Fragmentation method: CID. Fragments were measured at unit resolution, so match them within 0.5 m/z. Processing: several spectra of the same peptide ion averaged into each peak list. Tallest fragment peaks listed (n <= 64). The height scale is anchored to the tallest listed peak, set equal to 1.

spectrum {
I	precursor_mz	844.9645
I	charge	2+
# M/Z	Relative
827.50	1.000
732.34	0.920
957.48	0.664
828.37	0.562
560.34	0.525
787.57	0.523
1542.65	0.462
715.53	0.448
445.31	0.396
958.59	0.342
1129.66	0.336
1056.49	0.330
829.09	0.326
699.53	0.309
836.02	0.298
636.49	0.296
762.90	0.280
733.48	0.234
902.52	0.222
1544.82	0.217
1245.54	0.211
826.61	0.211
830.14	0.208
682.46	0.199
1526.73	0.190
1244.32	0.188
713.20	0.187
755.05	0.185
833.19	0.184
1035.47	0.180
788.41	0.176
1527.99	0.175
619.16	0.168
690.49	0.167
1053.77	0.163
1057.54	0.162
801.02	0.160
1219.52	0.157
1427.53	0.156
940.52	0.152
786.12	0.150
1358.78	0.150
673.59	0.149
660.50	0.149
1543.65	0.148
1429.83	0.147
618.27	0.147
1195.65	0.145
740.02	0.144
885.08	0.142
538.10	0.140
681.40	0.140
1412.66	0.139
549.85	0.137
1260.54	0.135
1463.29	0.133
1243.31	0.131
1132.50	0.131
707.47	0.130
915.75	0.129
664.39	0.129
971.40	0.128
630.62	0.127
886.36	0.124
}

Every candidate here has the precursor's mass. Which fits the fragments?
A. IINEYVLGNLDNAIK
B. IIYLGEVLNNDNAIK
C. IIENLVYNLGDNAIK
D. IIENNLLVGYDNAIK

A
For the b and y ions, the match counts are 14 for A, 9 for B, 11 for C and 10 for D.

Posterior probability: 99%
Ion assignments:
445.31 y4+
560.34 y5+
673.59 y6+
715.53 b6-NH3+
732.34 b6+
733.48 b6+ M+1
787.57 y7+
788.41 y7+ M+1
827.50 b7-H2O+ or y8-NH3+
836.02 prec-H2O++
902.52 b8+
940.52 y9-NH3+
957.48 y9+
958.59 y9+ M+1
1056.49 y10+
1057.54 y10+ M+1
1129.66 b10+
1219.52 y11+
1358.78 b12+
1412.66 b13-NH3+
1429.83 b13+
1542.65 b14+
1543.65 b14+ M+1